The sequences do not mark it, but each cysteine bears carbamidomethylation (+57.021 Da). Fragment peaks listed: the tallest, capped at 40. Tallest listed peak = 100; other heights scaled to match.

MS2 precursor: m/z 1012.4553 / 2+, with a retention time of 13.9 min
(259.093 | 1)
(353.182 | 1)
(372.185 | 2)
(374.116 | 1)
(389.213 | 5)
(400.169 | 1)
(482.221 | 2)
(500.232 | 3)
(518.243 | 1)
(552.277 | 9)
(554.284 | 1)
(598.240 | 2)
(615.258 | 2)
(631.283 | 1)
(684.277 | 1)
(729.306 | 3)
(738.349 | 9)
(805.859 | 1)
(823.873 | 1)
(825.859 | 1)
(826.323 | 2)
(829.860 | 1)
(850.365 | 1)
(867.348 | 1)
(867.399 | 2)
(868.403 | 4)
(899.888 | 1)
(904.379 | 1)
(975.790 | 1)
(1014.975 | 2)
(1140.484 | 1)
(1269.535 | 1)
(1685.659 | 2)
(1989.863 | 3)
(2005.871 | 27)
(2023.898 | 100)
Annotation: {"389.213": "y3", "552.277": "y4", "738.349": "y5", "867.399": "y6", "500.232": "b4", "615.258": "b5", "729.306": "b6", "372.185": "y3-NH3", "850.365": "y6-NH3", "353.182": "b3-H2O", "482.221": "b4-H2O", "598.240": "b5-NH3", "826.323": "b7-NH3", "1140.484": "b10-NH3", "1269.535": "b11-NH3", "2023.898": "p", "374.116": "EED internal"}
Suggested sequence: QLEEDNNSNIEWYQNK [90%]
Modified residues: none
Formula: C86H126N24O33
Calculated mass: 2022.8919 Da
Precursor error: +2.0 ppm
Matched intensity: 73%
Cleavages seen: 7 of 15
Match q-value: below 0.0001
From protein: Protein MLP1 (MLP1, Q02455)
Position in protein: 832-847
Protein's organism: Saccharomyces cerevisiae
Observed mass: 2022.896 Da
Stretches of unproven order: Q1-E4, N7-I10, Q14-K16

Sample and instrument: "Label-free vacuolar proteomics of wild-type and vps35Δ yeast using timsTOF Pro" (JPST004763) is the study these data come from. The sample originates from Saccharomyces cerevisiae. Vacuoles were isolated from wild-type and vps35 deletion Saccharomyces cerevisiae grown to stationary phase and analysed by label-free proteomics. The aim was to identify retromer cargoes that accumulate in vacuoles when the retromer subunit Vps35 is missing. The digesting enzyme was trypsin. Mass spectrometer used: timsTOF Pro.